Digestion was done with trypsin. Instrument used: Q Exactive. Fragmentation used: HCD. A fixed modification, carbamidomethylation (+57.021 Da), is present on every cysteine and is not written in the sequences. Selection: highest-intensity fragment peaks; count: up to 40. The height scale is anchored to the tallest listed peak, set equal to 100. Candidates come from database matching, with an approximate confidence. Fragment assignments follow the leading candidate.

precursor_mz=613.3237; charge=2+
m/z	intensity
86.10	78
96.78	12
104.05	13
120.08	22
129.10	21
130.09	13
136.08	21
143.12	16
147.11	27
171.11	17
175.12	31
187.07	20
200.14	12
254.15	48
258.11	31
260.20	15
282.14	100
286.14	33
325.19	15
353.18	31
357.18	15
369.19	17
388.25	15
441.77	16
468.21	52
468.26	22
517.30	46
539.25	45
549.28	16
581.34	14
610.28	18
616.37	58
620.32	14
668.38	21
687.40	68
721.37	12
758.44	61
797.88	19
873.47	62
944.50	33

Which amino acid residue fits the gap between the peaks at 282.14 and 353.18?
Observed 71.04, residue mass 71.04, matched to alanine (A).

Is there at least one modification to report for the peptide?
Yes, it carries cyclisation to pyroglutamate on the N-terminus.

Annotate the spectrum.
y1 147.11 | y2 260.20 | y3 388.25 | y4 517.30 | y5 616.37 | y6 687.40 | y7 758.44 | y8 873.47 | y9 944.50 | b3 282.14 | b4 353.18 | b5 468.21 | b6 539.25 | b7 610.28 | y1-H2O 129.10 | y1-NH3 130.09 | a3 254.15 | a4 325.19 | internal AV-CO 143.12 | internal AV 171.11 | internal AD 187.07 | internal EQ 258.11 | internal VAD 286.14 | internal VEQ 357.18 | L/I immonium 86.10

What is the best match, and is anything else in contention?
(pyro)-QAVADAAVEQIK
Estimated confidence: near certain

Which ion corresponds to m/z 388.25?
The m/z 388.25 peak is y3, meaning the last 3 residues (QIK), charge 1+.

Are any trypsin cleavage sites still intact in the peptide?
No missed sites.

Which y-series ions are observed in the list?
y1, y2, y3, y4, y5, y6, y7, y8 and y9.

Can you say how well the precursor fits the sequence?
Error in ppm: -1.8 (calculated m/z 613.3248).